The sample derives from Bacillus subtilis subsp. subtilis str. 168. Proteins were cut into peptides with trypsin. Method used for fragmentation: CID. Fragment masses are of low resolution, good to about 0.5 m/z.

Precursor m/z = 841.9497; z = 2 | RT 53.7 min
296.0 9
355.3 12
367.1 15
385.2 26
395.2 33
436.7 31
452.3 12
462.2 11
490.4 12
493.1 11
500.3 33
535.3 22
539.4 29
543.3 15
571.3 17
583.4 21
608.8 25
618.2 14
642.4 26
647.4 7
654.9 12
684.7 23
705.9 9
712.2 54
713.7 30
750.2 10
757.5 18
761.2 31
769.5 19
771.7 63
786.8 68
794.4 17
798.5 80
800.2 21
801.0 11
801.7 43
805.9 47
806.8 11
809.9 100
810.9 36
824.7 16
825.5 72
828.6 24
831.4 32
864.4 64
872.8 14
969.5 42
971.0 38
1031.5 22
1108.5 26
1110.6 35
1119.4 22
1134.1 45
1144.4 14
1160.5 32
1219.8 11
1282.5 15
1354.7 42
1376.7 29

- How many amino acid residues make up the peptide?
  15 residues.

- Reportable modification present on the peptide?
  Yes, as follows: oxidation on M3.

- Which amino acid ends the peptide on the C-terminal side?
  Arginine, symbol R.

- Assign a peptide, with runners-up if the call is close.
  LNM(ox)AEHVTEAAVIIR [99%]

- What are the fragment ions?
  436.7 is y8²⁺, 500.3 is y4, 571.3 is y5, 642.4 is y6, 654.9 is y12²⁺, 712.2 is b6, 771.7 is y7, 794.4 is b7-NH3, 1108.5 is y10, 1282.5 is b12